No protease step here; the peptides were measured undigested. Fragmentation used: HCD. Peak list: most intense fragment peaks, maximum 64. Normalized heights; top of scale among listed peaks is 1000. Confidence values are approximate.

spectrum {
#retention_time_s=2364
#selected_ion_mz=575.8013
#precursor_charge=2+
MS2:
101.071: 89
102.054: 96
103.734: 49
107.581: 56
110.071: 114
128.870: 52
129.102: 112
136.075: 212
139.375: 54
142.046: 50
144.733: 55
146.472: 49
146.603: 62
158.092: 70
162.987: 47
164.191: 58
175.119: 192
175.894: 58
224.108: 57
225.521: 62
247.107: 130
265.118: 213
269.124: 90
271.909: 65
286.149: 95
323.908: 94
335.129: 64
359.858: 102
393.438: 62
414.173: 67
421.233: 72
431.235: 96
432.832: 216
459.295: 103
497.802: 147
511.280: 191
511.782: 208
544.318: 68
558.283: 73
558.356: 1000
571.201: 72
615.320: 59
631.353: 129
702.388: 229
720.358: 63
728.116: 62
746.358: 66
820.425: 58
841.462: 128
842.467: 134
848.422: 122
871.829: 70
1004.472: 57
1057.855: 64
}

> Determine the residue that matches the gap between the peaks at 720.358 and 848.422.
That is a gap of 128.064, so it matches glutamine (Q) (residue mass 128.059).

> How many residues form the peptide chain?
The peptide has 9 residues.

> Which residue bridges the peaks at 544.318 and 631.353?
Observed difference: 87.035. Matching residue: serine (S). Residue mass: 87.032.

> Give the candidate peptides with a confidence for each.
1. EYRASLQQR (confident)

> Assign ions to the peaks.
175.12 y1
431.24 y3
544.32 y4
631.35 y5
702.39 y6
511.28 y8(2+)
720.36 b6
848.42 b7
158.09 y1-17
286.15 y2-17
841.46 y7-17
421.23 y7-17(2+)
102.05 a1
265.12 a2
820.43 a7
101.07 immonium Q
136.08 immonium Y
511.78 y8(2+) M+1
842.47 y7-17 M+1

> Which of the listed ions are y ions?
y1, y3, y4, y5, y6 and y8.

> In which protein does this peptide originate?
Protrudin (ZFYVE27, Q5T4F4), residues 225 to 233.

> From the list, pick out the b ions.
b6 and b7.